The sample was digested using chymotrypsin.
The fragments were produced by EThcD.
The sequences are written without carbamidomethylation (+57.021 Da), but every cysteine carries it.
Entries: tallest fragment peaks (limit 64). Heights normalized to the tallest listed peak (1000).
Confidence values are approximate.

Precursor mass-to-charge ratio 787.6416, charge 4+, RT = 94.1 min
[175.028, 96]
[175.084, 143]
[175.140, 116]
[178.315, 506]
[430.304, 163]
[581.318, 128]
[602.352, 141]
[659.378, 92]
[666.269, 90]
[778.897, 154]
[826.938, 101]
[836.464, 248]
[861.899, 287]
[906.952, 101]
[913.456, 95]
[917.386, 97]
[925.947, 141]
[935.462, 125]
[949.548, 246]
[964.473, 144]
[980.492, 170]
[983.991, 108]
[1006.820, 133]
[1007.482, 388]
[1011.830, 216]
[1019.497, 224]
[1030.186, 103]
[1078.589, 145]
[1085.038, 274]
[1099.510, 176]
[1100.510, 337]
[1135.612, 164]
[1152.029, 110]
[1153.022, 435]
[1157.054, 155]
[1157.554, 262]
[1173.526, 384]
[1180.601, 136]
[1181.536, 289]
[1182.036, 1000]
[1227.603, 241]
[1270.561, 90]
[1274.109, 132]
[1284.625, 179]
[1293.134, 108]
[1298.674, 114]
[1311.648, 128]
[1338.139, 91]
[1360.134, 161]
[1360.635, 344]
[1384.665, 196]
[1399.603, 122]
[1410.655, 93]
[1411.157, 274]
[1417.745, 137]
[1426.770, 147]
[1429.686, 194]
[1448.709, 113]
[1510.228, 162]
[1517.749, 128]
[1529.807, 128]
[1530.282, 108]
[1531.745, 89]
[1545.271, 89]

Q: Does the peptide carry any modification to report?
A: No, there is none to report.

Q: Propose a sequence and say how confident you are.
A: IVVTDGHPLEGYKEPCGGLEDAVNEAKHL
Certainty: 99%

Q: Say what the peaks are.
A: 430.30 c4 | 581.32 z5 | 602.35 c6 | 826.94 c15++ | 836.46 c8 | 861.90 z16++ | 906.95 c16++ | 925.95 z17++ | 935.46 c17++ | 949.55 c9 | 980.49 z9 | 1006.82 z28+++ | 1007.48 z18++ | 1011.83 c28+++ | 1078.59 c10 | 1085.04 c20++ | 1099.51 y20-H2O++ | 1100.51 z20++ | 1135.61 c11 | 1157.05 z21++ | 1157.55 z21++ 13C | 1227.60 c23++ | 1274.11 z23++ | 1284.63 c24++ | 1298.67 c12 | 1360.13 z25++ | 1360.64 z25++ 13C | 1384.67 c26++ | 1410.66 z26++ | 1411.16 z26++ 13C | 1426.77 c13 | 1448.71 c27++

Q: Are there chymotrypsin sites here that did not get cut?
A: Yes; the enzyme missed 3, after L9, Y12 and L19.